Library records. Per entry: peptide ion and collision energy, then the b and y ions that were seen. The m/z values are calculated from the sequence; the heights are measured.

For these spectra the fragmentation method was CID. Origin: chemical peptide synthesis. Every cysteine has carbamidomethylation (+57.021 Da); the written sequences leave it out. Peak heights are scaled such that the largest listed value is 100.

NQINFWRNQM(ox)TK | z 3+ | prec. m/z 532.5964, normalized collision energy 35
198.102	1	y3++
243.109	10	b2+
248.160	1	y2+
262.131	1	y4++
319.152	1	y5++
356.193	4	b3+
395.196	1	y3+
397.203	3	y6++
470.236	1	b4+
480.246	1	b7++
490.243	3	y7++
523.254	2	y4+
563.777	5	y8++
617.304	1	b5+
620.798	33	y9++
637.297	1	y5+
674.814	1	b10++
677.340	100	y10++
725.338	1	b11++
741.370	4	y11++
793.398	1	y6+
803.383	1	b6+
959.485	1	b7+
979.478	1	y7+

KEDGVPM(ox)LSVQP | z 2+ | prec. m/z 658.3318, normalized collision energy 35
244.129	4	y2+
258.145	2	b2+
343.198	2	y3+
373.172	2	b3+
387.179	1	b7++
430.193	3	b4+
430.230	3	y4+
443.721	1	b8++
487.237	1	b9++
529.262	100	b5+
536.771	7	b10++
543.314	4	y5+
600.800	95	b11++
626.314	7	b6+
690.349	1	y6+
773.350	5	b7+
787.402	79	y7+
886.434	12	b8+
886.470	12	y8+
943.492	2	y9+
973.466	5	b9+
1058.519	1	y10+
1072.534	28	b10+
1187.561	1	y11+
1200.593	40	b11+

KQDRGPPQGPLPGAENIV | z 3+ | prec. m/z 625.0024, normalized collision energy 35
231.170	1	y2+
257.161	1	b2+
293.159	1	b5++
345.213	1	y3+
372.188	1	b3+
390.212	1	b7++
454.241	3	b8++
474.256	1	y4+
482.752	1	b9++
528.289	1	b4+
531.278	2	b10++
545.293	1	y5+
585.310	2	b5+
587.820	29	b11++
602.314	2	y6+
636.346	1	b12++
664.857	3	b13++
682.363	3	b6+
699.367	10	y7+
700.376	17	b14++
751.410	1	y15++
764.897	18	b15++
779.416	1	b7+
808.923	1	y16++
812.451	1	y8+
821.918	100	b16++
872.952	3	y17++
878.460	48	b17++
907.474	1	b8+
909.504	1	y9+
964.496	1	b9+
966.525	1	y10+
1061.549	1	b10+
1094.584	1	y11+
1174.633	1	b11+
1191.637	1	y12+
1271.686	1	b12+
1288.690	1	y13+
1345.711	1	y14+
1399.744	1	b14+